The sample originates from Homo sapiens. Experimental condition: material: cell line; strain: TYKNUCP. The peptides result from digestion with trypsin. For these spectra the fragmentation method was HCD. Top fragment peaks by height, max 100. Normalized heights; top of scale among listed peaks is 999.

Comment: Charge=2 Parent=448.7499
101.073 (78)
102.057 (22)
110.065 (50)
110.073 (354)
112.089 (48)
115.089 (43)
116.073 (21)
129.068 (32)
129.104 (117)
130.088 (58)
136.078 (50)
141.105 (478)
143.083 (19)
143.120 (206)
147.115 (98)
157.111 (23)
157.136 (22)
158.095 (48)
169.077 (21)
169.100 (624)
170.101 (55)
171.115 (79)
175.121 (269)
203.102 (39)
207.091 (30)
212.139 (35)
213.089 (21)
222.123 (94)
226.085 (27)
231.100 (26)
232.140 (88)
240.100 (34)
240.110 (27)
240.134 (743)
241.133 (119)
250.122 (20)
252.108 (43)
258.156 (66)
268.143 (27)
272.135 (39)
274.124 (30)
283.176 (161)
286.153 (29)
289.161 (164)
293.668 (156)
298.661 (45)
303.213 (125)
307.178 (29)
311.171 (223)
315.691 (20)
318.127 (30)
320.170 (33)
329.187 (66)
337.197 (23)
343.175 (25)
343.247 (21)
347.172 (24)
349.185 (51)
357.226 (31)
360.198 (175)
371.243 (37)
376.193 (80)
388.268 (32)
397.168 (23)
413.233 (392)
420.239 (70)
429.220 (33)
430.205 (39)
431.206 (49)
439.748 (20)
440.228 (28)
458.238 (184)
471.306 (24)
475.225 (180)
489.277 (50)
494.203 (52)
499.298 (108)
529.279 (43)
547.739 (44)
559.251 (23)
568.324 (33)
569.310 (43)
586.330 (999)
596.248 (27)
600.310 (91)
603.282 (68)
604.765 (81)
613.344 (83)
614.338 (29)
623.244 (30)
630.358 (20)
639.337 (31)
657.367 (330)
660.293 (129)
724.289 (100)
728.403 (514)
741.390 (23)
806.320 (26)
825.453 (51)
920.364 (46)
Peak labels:
130.088	y1-NH3
141.105	a2
147.115	y1
169.100	b2
170.101	b2 isotope
212.139	a3
222.123	b3-H2O
240.134	b3
272.135	DR internal
283.176	a4
293.668	y5^2
303.213	y2
311.171	b4
329.187	y6^2
413.233	y8^2
439.748	prec-H2O^2
440.228	PADR internal
489.277	y4
568.324	y5-H2O
586.330	y5
657.367	y6
728.403	y7
825.453	y8
Peptide call: APAAPADRK
How sure: 99%
PTMs: none | Elemental formula: C38H65N13O12 | Bond coverage: 7 of 8 | From protein: Zinc finger CCCH domain-containing protein 18 (ZC3H18, Q86VM9) | Residues: 881-889 | Measured neutral mass: 895.485 Da